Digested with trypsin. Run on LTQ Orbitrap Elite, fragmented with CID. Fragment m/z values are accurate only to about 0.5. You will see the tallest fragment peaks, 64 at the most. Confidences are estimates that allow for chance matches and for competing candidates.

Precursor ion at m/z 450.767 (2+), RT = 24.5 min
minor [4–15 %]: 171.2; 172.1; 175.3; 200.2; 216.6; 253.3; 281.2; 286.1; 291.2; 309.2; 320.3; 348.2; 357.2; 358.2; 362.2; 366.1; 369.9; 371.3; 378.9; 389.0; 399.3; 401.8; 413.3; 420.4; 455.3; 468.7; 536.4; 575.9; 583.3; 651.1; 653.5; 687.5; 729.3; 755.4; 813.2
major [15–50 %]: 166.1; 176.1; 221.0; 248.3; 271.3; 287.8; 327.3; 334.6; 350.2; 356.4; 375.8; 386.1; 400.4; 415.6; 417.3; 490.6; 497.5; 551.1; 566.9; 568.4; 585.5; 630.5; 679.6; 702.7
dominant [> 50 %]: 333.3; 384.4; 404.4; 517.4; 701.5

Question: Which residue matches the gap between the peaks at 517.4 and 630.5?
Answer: The separation is 113.1, consistent with leucine or isoleucine (L/I) at residue mass 113.1.

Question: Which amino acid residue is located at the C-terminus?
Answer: Arginine, i.e. R.

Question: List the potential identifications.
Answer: AQALIAGTR
Assignment confidence: confident, 99%

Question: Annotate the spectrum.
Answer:
mz,ion
175.3,y1
333.3,y3
404.4,y4
517.4,y5
630.5,y6
701.5,y7
415.6,y8^2
200.2,b2
271.3,b3
384.4,b4
497.5,b5
568.4,b6
253.3,b3-H2O
702.7,y7+i